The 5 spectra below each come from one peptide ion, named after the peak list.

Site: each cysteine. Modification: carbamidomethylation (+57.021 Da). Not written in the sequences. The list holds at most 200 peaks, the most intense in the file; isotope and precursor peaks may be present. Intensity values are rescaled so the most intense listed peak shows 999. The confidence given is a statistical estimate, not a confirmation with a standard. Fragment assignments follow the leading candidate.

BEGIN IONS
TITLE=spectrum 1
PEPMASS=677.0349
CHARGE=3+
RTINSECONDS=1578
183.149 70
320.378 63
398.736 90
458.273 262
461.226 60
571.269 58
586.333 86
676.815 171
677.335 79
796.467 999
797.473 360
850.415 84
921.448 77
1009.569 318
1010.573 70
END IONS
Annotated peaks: 458.273 y4, 586.333 y5, 796.467 y7, 398.736 y7^2, 1009.569 y10, 850.415 b7, 921.448 b8, 797.473 y7 iso1, 1010.573 y10 iso1
Putative IDs:
* YLM(ox)LGQQAVGGVPIQPSVR	strong
Mods: oxidation on M3 | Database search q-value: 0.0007 | From protein: Centrosomal protein of 85 kDa-like (CEP85L, Q5SZL2) | Residues: 277-295 | Measured neutral mass: 2028.083 Da

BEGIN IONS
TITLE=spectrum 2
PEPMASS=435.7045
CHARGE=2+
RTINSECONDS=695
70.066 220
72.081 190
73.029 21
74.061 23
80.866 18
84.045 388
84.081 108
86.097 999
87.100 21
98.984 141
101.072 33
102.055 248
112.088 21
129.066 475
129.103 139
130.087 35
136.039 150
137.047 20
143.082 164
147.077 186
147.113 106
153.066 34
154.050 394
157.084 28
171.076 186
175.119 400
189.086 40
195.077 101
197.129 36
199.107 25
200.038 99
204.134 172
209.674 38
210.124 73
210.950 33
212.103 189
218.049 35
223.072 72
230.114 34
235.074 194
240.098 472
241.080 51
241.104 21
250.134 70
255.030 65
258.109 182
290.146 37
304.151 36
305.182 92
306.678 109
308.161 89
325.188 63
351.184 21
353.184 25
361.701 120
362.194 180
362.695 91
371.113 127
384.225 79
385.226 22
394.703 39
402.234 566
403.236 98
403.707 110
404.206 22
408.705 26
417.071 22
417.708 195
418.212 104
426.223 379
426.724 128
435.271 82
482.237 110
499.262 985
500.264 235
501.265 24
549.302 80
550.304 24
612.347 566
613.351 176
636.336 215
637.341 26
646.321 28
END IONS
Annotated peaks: 147.113 y1, 204.134 y2, 305.182 y3, 402.234 y4, 549.302 y5, 636.336 y6, 235.074 b2, 129.103 y1-H2O, 130.087 y1-NH3, 384.225 y4-H2O, 171.076 b2-CH4SO, 258.109 b3-CH4SO, 403.707 p-CH4SO^2, 70.066 immonium P, 74.061 immonium T, 84.081 immonium K-NH3, 385.226 y4-H2O iso1, 403.236 y4 iso1, 404.206 p-CH4SO^2 iso1, 550.304 y5 iso1, 637.341 y6 iso1
Putative IDs:
* SM(ox)SFPTGK	very strong
Mods: oxidation on M2 | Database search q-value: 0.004 | From protein: Exosome complex component 10 (EXOSC10, Q01780) | Residues: 866-873 | Measured neutral mass: 869.394 Da

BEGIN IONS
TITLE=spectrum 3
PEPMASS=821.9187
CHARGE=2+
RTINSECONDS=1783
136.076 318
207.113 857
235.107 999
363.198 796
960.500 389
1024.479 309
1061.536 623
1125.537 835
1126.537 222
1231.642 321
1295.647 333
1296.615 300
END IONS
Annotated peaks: 363.198 y3, 1125.537 y9, 1295.647 y11, 235.107 b2, 1061.536 y9-CH4SO, 1231.642 y11-CH4SO, 207.113 a2, 1126.537 y9 iso1
Putative IDs:
* SFLGLTCLM(ox)QISTR	strong
Mods: oxidation on M9 | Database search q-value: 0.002 | From protein: Exosome complex component 10 (EXOSC10, Q01780) | Residues: 321-334 | Measured neutral mass: 1641.823 Da

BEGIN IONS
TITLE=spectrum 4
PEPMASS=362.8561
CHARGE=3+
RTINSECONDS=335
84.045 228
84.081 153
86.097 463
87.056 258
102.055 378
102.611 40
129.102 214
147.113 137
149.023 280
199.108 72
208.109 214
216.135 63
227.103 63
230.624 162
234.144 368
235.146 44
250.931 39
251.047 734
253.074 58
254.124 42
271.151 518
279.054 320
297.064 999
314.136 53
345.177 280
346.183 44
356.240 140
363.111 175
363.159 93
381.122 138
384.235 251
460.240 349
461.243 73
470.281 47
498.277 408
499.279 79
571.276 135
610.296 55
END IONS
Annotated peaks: 147.113 y1, 234.144 y2, 460.240 y4, 230.624 y4^2, 271.151 b2, 384.235 b3, 498.277 b4, 129.102 y1-H2O, 216.135 y2-H2O, 345.177 y3-H2O, 571.276 y5-H2O, 254.124 b2-NH3, 610.296 b5-NH3, 356.240 a3, 470.281 a4, 199.108 int EP-CO, 227.103 int EP, 314.136 int PES, 84.045 immonium E-H2O, 84.081 immonium K-NH3, 86.097 immonium L/I, 87.056 immonium N, 102.055 immonium E, 235.146 y2 iso1, 346.183 y3-H2O iso1, 461.243 y4 iso1, 499.279 b4 iso1
Putative IDs:
* RNLNEPESK	very strong
Mods: none | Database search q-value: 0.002 | From protein: Serine/threonine-protein kinase MARK2 (MARK2, Q7KZI7) | Residues: 654-662 | Measured neutral mass: 1085.546 Da

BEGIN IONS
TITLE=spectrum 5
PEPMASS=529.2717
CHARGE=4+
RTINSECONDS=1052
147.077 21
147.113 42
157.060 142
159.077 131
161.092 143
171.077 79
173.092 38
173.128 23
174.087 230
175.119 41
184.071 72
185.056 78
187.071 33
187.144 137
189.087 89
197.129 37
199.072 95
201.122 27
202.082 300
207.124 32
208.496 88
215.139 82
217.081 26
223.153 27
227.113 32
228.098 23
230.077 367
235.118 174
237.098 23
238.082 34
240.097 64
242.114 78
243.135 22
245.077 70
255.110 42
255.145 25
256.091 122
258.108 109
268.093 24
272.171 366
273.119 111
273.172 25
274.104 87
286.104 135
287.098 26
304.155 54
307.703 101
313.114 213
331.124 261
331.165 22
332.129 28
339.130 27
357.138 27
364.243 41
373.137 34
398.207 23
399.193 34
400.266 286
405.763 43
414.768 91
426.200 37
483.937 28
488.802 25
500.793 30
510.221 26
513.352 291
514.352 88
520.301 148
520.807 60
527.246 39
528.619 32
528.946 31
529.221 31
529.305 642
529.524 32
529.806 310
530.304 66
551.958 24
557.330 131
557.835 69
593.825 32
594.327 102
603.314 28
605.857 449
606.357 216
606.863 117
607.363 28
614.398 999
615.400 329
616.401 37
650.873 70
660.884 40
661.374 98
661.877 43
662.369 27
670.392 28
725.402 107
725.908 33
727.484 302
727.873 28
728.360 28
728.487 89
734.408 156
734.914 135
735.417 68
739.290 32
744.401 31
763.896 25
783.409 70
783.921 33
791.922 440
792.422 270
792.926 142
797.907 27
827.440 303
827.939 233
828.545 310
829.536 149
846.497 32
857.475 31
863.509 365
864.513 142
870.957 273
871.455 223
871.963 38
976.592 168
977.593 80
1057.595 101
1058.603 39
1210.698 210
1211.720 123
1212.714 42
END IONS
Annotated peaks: 147.113 y1, 187.144 y3^2, 863.509 y7, 976.592 y8, 488.802 y8^2, 557.330 y9^2, 1210.698 y10, 605.857 y10^2, 734.408 y12^2, 791.922 y13^2, 827.440 y14^2, 551.958 y14^3, 870.957 y15^2, 202.082 b2, 273.119 b3, 661.374 y11-NH3^2, 725.402 y12-H2O^2, 783.409 y13-NH3^2, 184.071 b2-H2O, 185.056 b2-NH3, 255.110 b3-H2O, 256.091 b3-NH3, 357.138 b4-NH3, 174.087 a2, 274.104 int SAD, 373.137 int DEQ, 557.835 y9^2 iso1, 606.357 y10^2 iso1, 606.863 y10^2 iso2, 607.363 y10^2 iso3, 661.877 y11-NH3^2 iso1, 725.908 y12-H2O^2 iso1, 734.914 y12^2 iso1, 735.417 y12^2 iso2, 792.422 y13^2 iso1, 792.926 y13^2 iso2, 827.939 y14^2 iso1, 864.513 y7 iso1, 871.455 y15^2 iso1, 871.963 y15^2 iso2, 977.593 y8 iso1
Putative IDs:
* NSATSADEQPHIGNYRLLK	very strong
Mods: none | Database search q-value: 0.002 | From protein: Serine/threonine-protein kinase MARK2 (MARK2, Q7KZI7) | Residues: 39-57 | Measured neutral mass: 2113.058 Da

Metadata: Source organism: Homo sapiens. The study tests whether the acetyltransferase CBP acetylates the tau kinase MARK2 and how this changes MARK2 phosphorylation. Catalytically inactive MARK2 (K82R) was expressed in 293A cells alone or together with wild-type CBP, immunopurified, gel-excised and mapped for acetylation and phosphorylation sites by LC-MS/MS. MARK2-KR immunoprecipitated from transfected 293A cells, SDS-PAGE, band excised, reduced, alkylated, in-gel trypsin digested, C18 desalted; Easy nLC 1200, PepMap C18 25 cm, 60 min gradient, Q Exactive HF DDA top15 HCD; Proteome Discoverer search with phospho and acetyl variable modifications. The sample: strain: 293A; material: immunopurified MARK2 gel band from transfected cells; genotype: MARK2-K82R (kinase inactive) overexpression. Proteolysis: trypsin. Precursors were fragmented using HCD; instrument: Q Exactive HF.